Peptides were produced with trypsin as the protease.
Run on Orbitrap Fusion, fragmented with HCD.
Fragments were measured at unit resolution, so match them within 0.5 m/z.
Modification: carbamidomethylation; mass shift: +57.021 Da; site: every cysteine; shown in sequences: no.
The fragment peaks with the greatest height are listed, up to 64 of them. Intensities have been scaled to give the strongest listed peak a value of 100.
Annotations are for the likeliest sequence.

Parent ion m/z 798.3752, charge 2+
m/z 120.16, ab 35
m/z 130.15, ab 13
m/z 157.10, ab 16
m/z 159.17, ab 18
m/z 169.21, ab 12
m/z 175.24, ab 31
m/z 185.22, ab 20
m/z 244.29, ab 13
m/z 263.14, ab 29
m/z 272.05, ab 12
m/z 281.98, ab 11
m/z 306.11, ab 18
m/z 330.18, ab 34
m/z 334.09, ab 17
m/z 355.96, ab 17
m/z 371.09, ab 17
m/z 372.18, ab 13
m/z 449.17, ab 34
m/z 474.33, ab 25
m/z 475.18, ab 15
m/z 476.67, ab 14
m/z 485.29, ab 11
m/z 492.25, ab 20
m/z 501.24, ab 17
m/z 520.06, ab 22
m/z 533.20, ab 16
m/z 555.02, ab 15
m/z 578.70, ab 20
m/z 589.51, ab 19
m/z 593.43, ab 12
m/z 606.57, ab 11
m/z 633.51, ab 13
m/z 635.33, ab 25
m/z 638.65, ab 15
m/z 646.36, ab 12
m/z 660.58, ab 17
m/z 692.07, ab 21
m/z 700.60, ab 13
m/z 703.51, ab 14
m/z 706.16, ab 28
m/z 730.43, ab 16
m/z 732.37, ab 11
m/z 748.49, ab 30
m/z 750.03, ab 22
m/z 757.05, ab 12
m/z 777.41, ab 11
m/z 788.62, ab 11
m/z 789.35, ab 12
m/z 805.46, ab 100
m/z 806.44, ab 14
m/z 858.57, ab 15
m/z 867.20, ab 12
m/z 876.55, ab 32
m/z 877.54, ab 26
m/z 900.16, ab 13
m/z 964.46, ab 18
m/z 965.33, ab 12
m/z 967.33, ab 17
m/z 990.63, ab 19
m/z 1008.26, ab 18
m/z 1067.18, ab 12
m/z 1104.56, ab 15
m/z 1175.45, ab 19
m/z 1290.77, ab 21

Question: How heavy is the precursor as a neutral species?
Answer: From (m/z − 1.00728) × 2 we get 1594.736 Da.

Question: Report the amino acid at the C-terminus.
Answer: Residue: arginine (R).

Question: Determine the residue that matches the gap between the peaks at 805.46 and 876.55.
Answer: The gap is 71.09, which matches alanine (A), residue mass 71.04.

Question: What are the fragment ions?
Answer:
- y1, 175.24
- y6, 635.33
- y7, 748.49
- y8, 805.46
- y9, 876.55
- y11, 1104.56
- y13, 1290.77
- b2, 159.17
- b3, 306.11
- b5, 492.25
- y1-H2O, 157.10
- y7-H2O, 730.43
- b5-H2O, 474.33
- precursor-H2O^2+, 789.35
- imm(F), 120.16
- y8 isotope, 806.44

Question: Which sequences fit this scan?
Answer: SAFDADLAGLCTGAAR
Match confidence: very high

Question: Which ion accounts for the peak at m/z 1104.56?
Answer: The signal at m/z 1104.56 corresponds to y11, namely the last 11 residues (DLAGLCTGAAR), charge 1+.